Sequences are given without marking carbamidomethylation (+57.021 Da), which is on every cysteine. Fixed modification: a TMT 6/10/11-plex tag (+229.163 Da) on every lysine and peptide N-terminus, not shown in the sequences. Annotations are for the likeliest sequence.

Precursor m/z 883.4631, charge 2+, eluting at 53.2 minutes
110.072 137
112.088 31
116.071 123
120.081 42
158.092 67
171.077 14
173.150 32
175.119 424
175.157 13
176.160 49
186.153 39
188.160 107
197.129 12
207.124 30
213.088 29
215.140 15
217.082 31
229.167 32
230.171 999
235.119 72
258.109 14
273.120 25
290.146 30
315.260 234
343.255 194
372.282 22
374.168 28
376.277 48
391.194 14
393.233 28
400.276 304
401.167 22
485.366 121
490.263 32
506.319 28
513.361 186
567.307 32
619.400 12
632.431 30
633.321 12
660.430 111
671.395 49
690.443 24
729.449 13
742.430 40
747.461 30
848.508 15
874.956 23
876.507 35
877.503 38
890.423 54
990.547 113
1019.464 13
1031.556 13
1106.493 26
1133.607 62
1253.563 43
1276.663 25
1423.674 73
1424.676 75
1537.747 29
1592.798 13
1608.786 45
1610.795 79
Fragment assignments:
intact tag: 230.171
y1: 175.119
b2: 400.276
a1: 315.260
b1: 343.255
b3: 513.361
a3: 485.366
b7: 990.547
b4: 660.430
y12 iso1: 1424.676
y12: 1423.674
y1-17: 158.092
b8: 1133.607
y7: 890.423
y10: 1253.563
imm. F: 120.081
b6 iso1: 877.503
b6: 876.507
y4: 490.263
imm. R-17: 112.088
int. SE: 217.082
a4: 632.431
b5: 747.461
y2: 290.146
y3-17: 374.168
y9: 1106.493
y2-17: 273.120
b9: 1276.663
parent-17^2: 874.956
a2: 372.282
int. NE[Methyl]E[Methyl]: 401.167
a6: 848.508
int. NE[Methyl]: 258.109
y3: 391.194
y8: 1019.464
b5-18: 729.449
y5: 633.321
Best candidate: IGIFSENE[Methyl]E[Methyl]VTDR
Posterior probability: 0.90
Modified residues: methylation on E8 and methylation on E9; Formula: C74[13C]4H125N18[15N]O27; Theoretical neutral mass: 1764.9097 Da; Organism: Mus musculus; Observed mass: 1764.912 Da; Order not shown by the fragments: none

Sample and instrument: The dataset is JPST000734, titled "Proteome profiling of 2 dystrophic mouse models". organism=Mus musculus. Recorded for this sample: strain: C57BL/6 background; material: tibialis anterior muscle; health: mixed: healthy and Duchenne muscular dystrophy models; time: 16 weeks of age; multiplexed genotypes: wild type, mdx, mdx52 (3 mice each); fraction: IEF fraction 40. Proteins were subjected to digestion with trypsin. Acquisition: HCD on Q Exactive.